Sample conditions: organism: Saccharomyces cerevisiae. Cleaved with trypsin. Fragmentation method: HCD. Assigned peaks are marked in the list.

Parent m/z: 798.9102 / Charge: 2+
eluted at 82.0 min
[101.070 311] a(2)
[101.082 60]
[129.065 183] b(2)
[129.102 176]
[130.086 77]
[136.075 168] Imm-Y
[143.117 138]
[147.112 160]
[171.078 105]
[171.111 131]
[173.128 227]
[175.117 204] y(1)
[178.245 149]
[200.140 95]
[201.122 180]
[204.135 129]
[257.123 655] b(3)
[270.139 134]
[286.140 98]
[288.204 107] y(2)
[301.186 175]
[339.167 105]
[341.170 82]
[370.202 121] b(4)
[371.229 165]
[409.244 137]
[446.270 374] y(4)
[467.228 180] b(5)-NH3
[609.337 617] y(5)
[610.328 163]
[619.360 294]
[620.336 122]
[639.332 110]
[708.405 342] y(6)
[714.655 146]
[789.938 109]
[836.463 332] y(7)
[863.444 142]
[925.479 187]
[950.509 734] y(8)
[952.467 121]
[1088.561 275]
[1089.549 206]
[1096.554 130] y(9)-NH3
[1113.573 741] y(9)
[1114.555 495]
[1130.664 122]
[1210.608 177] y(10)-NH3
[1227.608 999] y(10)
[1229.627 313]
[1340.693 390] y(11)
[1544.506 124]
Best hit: GAQLNYNQVYGTLR (0.99)
Precursor mass error: +0.2 ppm; Explained intensity: 55%; Bond coverage: 11 of 13; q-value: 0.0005; Residues whose order the peaks leave open: G1-A2, G11-T12